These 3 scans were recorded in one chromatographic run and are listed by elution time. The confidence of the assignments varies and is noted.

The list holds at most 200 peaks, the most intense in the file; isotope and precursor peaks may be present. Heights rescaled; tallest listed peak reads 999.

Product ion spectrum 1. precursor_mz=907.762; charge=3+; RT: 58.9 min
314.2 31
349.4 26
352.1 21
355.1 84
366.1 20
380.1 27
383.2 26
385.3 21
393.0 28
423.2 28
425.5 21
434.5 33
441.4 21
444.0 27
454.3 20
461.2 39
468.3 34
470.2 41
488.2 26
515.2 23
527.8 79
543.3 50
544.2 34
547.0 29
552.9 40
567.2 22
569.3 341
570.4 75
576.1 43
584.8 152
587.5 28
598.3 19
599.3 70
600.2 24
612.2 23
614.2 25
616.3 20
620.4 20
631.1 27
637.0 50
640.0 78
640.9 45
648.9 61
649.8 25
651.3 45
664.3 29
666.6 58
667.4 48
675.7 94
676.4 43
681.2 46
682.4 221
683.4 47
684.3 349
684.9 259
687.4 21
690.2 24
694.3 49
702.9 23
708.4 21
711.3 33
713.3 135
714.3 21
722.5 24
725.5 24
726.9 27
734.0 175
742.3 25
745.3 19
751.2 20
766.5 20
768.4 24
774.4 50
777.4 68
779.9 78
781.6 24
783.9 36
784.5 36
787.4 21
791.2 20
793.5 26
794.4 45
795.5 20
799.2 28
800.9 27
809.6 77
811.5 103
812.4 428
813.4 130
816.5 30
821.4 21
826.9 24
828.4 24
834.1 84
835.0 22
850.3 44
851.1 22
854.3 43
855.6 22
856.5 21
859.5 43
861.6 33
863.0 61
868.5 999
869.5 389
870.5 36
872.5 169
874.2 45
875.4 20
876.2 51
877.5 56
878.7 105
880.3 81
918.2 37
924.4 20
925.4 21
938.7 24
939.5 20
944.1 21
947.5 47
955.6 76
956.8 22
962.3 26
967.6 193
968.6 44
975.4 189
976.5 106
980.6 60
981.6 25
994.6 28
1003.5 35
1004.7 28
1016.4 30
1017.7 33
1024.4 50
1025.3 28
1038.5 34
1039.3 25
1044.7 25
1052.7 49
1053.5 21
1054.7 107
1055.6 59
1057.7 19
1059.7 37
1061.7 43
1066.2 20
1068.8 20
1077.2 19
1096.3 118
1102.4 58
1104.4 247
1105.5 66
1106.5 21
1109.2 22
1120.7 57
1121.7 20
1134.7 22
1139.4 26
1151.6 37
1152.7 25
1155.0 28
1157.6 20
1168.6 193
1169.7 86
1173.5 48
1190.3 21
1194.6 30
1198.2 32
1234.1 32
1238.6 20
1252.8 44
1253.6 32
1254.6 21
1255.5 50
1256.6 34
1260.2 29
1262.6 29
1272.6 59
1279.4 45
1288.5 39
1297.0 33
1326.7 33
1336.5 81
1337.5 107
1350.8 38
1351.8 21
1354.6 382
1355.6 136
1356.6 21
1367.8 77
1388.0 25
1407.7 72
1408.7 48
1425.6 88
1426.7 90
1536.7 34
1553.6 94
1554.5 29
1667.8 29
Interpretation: TPRDENVYEC[Trioxidation]VAQNSVGEITIHAK
Estimated confidence: very likely
Bond coverage: 16 of 23
Residues the ladder does not order: T1-D4, N6-V7, I21-K24
Annotated peaks: 355.1 -> y3 or b3; 468.3 -> y4; 470.2 -> b4; 569.3 -> y5; 570.4 -> y5 isotope; 584.8 -> y11^2+; 599.3 -> b5; 600.2 -> b5 isotope; 682.4 -> y6; 683.4 -> y6 isotope; 684.3 -> y13^2+; 713.3 -> b6 or b12^2+; 734.0 -> y14^2+; 811.5 -> y7; 812.4 -> b7; 813.4 -> b7 isotope; 834.1 -> b14^2+; 868.5 -> y8; 869.5 -> y8 isotope; 967.6 -> y9; 968.6 -> y9 isotope; 975.4 -> b8; 976.5 -> b8 isotope; 1054.7 -> y10; 1055.6 -> y10 isotope; 1104.4 -> b9; 1105.5 -> b9 isotope; 1168.6 -> y11; 1169.7 -> y11 isotope; 1255.5 -> b10; 1256.6 -> b10 isotope; 1336.5 -> b11-H2O; 1337.5 -> b11-NH3; 1354.6 -> b11; 1355.6 -> b11 isotope; 1367.8 -> y13; 1425.6 -> b12; 1426.7 -> b12 isotope; 1553.6 -> b13; 1554.5 -> b13 isotope; 1667.8 -> b14

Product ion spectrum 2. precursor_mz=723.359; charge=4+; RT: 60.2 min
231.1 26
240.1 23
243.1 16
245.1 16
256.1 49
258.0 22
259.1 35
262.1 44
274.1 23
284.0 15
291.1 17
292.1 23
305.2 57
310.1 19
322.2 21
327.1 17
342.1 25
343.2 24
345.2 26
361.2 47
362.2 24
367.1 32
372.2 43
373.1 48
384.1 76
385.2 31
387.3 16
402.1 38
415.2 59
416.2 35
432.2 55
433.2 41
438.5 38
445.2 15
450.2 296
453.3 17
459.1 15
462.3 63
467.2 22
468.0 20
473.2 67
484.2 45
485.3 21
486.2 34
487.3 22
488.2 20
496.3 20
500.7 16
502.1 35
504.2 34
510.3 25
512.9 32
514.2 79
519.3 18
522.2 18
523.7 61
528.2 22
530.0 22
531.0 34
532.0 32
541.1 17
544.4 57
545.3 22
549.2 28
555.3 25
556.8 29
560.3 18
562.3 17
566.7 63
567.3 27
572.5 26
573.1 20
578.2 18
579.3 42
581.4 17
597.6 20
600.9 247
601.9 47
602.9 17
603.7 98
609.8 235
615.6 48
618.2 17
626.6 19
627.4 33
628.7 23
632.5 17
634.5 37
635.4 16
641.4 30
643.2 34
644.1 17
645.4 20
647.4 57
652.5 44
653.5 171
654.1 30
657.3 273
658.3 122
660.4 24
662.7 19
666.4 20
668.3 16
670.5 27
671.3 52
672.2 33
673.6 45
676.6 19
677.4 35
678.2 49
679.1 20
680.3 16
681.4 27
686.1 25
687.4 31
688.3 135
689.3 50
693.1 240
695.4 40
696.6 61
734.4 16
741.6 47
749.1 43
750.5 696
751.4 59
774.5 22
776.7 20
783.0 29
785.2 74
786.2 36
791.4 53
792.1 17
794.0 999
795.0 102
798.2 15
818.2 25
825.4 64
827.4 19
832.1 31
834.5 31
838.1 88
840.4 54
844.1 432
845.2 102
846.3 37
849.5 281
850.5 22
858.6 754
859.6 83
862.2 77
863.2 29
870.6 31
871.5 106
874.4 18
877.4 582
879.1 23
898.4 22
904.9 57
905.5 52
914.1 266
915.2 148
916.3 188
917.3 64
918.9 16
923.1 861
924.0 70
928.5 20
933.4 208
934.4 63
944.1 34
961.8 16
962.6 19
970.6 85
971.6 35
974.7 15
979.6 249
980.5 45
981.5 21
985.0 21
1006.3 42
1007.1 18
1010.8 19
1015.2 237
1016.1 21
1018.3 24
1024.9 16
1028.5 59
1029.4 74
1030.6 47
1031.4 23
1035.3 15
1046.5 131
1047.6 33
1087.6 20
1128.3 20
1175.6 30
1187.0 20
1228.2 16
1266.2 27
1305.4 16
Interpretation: FNVGTDDIAIEESN[Deamidated]AIINDGKYHVVR
Estimated confidence: very likely
Bond coverage: 12 of 25
Residues the ladder does not order: F1-N2, G4-I8, N18-Y22, H23-R26
Annotated peaks: 262.1 -> b2; 361.2 -> b3; 510.3 -> y4; 600.9 -> y10^2+; 653.5 -> y17^3+; 657.3 -> y11^2+; 693.1 -> y12^2+; 750.5 -> y13^2+; 794.0 -> y14^2+; 844.1 -> y23^3+; 849.5 -> y15-H2O^2+; 858.6 -> y7 or y15^2+; 877.4 -> y24^3+; 914.1 -> y16-H2O^2+; 916.3 -> b9-NH3; 917.3 -> b9-NH3 isotope; 923.1 -> y16^2+; 933.4 -> b9; 934.4 -> b9 isotope; 970.6 -> y17-H2O^2+; 979.6 -> y17^2+; 1015.2 -> y18^2+; 1046.5 -> b10; 1047.6 -> b10 isotope; 1087.6 -> y9

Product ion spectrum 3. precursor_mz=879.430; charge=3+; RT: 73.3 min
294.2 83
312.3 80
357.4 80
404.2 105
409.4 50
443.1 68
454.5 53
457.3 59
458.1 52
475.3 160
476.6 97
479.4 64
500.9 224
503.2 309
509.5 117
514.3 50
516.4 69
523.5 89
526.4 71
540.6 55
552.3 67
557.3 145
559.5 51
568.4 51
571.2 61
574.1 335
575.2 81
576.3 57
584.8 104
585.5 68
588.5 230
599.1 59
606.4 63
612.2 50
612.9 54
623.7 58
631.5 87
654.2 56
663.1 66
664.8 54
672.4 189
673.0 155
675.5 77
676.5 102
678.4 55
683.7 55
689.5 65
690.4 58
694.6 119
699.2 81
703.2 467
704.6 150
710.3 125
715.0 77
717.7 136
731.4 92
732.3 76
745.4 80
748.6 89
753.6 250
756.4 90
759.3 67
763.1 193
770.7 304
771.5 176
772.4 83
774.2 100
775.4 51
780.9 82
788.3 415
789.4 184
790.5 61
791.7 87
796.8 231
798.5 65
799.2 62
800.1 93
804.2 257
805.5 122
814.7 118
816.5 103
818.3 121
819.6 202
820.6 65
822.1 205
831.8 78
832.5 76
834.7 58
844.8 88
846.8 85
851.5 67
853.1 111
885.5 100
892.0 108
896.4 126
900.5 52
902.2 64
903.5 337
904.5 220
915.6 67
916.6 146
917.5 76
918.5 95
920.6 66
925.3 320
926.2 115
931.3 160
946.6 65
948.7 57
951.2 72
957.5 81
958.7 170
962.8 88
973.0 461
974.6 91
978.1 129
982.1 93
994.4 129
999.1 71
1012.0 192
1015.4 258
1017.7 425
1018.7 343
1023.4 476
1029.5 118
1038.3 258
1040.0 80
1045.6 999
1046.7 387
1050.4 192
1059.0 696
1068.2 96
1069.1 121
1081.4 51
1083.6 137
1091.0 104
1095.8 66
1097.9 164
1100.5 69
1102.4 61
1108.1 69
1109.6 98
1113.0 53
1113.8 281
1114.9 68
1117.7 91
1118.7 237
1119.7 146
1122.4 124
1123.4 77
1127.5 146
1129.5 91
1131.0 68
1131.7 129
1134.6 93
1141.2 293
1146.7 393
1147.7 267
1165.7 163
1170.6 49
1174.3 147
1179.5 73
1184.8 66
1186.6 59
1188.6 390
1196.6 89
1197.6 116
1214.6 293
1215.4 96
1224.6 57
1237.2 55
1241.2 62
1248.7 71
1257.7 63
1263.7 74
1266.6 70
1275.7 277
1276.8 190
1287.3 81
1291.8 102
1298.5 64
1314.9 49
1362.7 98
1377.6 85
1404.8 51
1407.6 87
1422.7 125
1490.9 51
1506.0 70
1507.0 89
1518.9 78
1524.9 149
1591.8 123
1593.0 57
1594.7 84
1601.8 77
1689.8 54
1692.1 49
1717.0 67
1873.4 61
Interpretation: C[Carbamidomethyl]ENVATLDPITFETPES[Formyl]FISLPK
Estimated confidence: likely
Also possible: C[Carbamidomethyl]ENVATLDPITFETPESFIS[Formyl]LPK, long shot
The peaks do not settle the modification site.
Annotated peaks under the best match: 357.4 -> y3; 404.2 -> b3; 503.2 -> b4; 523.5 -> y9^2+; 557.3 -> y5; 574.1 -> b5 or y10^2+; 675.5 -> b6; 704.6 -> y6; 788.3 -> b7; 789.4 -> b7 isotope; 796.8 -> b14^2+; 819.6 -> y7; 820.6 -> y7 isotope; 885.5 -> b8-H2O; 903.5 -> b8; 904.5 -> b8 isotope; 925.3 -> y16^2+; 948.7 -> y8; 1045.6 -> y9; 1046.7 -> y9 isotope; 1113.8 -> b10; 1114.9 -> b10 isotope; 1146.7 -> y10; 1147.7 -> y10 isotope; 1174.3 -> y21^2+; 1214.6 -> b11; 1275.7 -> y11; 1276.8 -> y11 isotope; 1422.7 -> y12; 1490.9 -> b13; 1591.8 -> b14; 1593.0 -> b14 isotope

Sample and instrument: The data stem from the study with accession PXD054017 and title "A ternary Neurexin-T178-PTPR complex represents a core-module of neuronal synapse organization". Species listed for the study: Mus musculus and Rattus norvegicus. Sample conditions: material: brain membrane fraction; treatment: affinity purification with anti-NRX1-3; method: Orbitrap Elite, CID top10. Protein digestion was performed with trypsin. Fragmented using CID. The fragment scans are low resolution (about ±0.5 m/z).